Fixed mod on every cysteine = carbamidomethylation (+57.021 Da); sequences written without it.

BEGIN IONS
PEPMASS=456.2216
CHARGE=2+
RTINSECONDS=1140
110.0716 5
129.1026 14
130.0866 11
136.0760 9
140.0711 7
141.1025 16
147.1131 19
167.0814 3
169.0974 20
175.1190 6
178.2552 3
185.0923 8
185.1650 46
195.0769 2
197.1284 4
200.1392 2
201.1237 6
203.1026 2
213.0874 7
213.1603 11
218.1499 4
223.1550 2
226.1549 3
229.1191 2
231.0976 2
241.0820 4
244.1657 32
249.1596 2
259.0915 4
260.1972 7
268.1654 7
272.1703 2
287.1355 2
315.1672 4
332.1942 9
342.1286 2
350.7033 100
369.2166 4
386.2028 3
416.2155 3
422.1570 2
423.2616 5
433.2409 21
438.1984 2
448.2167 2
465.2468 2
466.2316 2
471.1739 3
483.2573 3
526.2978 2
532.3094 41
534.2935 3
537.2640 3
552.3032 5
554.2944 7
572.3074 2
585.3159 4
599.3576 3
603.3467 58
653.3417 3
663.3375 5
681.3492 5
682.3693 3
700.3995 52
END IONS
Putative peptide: ETEEYIK (fairly confident, 90%)
PTMs: none | Precursor error: +0.3 ppm | Matched intensity: 15% | Bond coverage: 5 of 6 | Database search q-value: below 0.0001 | Precursor neutral mass: 910.429 Da | Order not fixed by the main ion series: E1-T2
Peak labels: {"y1-18": 129.1026, "y1-17": 130.0866, "imm Y": 136.0760, "y1": 147.1131, "a2": 203.1026, "b2-18": 213.0874, "b2": 231.0976, "y2": 260.1972, "b3-18": 342.1286, "y3": 423.2616, "b4-18": 471.1739, "y4-18": 534.2935, "y4": 552.3032, "y5-18": 663.3375, "y5": 681.3492}

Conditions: Sample species: Moorella thermoacetica ATCC 39073. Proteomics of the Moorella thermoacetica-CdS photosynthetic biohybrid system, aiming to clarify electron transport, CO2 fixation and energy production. Sample details: strain: ATCC 39073. For digestion, trypsin was used. Acquired on Orbitrap Fusion Lumos with HCD.